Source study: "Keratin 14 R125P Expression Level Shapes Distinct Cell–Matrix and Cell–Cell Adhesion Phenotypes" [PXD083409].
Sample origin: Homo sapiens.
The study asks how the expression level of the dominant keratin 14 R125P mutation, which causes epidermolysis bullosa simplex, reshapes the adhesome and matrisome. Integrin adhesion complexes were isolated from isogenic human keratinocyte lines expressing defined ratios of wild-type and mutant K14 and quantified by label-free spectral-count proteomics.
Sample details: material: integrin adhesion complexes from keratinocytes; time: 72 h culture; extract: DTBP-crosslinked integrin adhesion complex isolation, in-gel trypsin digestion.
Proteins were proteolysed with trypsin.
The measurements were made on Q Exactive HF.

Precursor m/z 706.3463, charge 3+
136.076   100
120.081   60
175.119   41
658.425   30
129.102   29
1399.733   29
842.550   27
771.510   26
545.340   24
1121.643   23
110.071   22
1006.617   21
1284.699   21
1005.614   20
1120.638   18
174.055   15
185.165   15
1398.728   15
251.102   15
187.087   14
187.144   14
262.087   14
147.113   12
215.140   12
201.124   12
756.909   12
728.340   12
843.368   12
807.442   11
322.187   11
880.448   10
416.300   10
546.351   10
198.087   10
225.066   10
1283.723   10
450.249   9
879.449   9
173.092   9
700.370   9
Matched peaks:
136.076 Imm-Y
173.092 int(AT)
175.119 y1
187.144 int(TL-CO)
198.087 b3-CH4SO
215.140 int(TL)
262.087 b3
416.300 y3
545.340 y4
658.425 y5
771.510 y6
842.550 y7
1005.614 y8
1006.617 y8 13C
1120.638 y9
1121.643 y9 13C
1398.728 y11
What it could be:
* GGM(+15.99)GDATLDYDYALLELKR - 0.99
Modified residues: oxidation on M3; Molecular formula: C92H145N23O32S; Theoretical neutral mass: 2116.0147 Da; Mass error: +1.1 ppm; Share of listed intensity explained: 53%; Bonds covered: 10 of 18; Source protein: Inactive serine protease 35 (PRSS35, Q8N3Z0); Protein's organism: Homo sapiens